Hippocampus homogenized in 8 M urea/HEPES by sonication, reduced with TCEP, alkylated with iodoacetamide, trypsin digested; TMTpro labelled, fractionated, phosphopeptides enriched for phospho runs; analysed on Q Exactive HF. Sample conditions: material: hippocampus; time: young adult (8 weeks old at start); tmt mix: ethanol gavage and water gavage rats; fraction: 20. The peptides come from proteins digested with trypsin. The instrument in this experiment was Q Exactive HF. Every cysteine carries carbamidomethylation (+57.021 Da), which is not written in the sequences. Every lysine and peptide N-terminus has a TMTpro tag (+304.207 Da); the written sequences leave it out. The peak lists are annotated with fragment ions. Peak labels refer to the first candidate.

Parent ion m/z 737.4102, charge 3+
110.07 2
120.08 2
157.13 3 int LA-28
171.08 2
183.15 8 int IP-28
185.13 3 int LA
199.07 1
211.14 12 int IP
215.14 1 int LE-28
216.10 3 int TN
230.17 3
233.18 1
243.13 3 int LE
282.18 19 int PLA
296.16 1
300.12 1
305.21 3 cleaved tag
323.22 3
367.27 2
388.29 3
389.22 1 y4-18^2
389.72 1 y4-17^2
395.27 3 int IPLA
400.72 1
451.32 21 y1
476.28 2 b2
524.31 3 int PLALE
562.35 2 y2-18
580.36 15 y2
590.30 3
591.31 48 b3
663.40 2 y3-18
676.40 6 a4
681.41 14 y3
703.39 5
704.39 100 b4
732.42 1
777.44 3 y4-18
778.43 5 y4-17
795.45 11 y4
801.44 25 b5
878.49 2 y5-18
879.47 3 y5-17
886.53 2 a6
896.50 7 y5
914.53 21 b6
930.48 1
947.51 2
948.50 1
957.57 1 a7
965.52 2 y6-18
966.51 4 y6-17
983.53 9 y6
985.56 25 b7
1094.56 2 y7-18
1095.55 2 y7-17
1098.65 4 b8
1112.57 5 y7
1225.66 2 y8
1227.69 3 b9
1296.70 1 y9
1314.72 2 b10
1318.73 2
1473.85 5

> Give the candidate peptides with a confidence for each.
GNDIPLALESTNTEK
Est. probability: 0.99
Other contenders: none close

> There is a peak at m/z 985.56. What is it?
The identity of the m/z 985.56 peak is b7: the first 7 residues (GNDIPLA), charge 1+.

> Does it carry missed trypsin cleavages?
Count: 0.